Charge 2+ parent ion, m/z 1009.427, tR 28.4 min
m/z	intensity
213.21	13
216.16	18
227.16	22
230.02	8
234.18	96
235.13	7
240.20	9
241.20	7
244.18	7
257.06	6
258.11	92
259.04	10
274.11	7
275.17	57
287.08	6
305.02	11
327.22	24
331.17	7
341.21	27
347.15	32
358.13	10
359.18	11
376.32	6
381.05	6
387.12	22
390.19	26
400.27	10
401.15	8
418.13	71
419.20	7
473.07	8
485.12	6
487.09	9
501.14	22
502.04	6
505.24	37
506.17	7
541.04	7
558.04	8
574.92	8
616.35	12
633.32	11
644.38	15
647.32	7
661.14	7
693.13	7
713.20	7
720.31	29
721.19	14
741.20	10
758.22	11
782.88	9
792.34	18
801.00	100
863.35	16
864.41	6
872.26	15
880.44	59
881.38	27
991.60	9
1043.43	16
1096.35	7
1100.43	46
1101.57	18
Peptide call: SGLC[Carbamidomethyl]PENC[Carbamidomethyl]GYC[Carbamidomethyl]SQSAISK
Estimated probability: 99%
Could also be: none
Modified residues: carbamidomethylation on C4, carbamidomethylation on C8 and carbamidomethylation on C11
Molecular formula: C80H128N24O31S3
Calculated mass: 2016.8339 Da
Matched intensity: 63%
Bond coverage: 11 of 17
Observed mass: 2016.839 Da
Residues whose order the peaks leave open: S1-L3, P5-N7, S14-A15, S17-K18
Assignments: 216.16 = y2-H2O | 230.02 = a3 | 234.18 = y2 | 240.20 = b3-H2O | 258.11 = b3 | 347.15 = y3 | 390.19 = a4 | 400.27 = y4-H2O or b4-H2O | 418.13 = b4 or y4 | 505.24 = y5 | 506.17 = y5 M+1 | 616.35 = y6-NH3 or a6 | 633.32 = y6 | 720.31 = y7 | 721.19 = y7 M+1 | 741.20 = b7-NH3 | 758.22 = b7 | 801.00 = y14++ | 863.35 = y8-NH3 | 864.41 = y8-NH3 M+1 | 880.44 = y8 | 881.38 = y8 M+1 | 1043.43 = y9 | 1100.43 = y10 | 1101.57 = y10 M+1

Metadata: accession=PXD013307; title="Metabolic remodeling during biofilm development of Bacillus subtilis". The specimen is from Bacillus subtilis subsp. subtilis NCIB 3610 = ATCC 6051 = DSM 10. Experimental condition: strain: NCIB 3610; material: pellicle biofilm cells; time: 32 h. Digestion protease: trypsin. Fragmentation was done with HCD. Expect fragment mass errors of up to 0.5 m/z.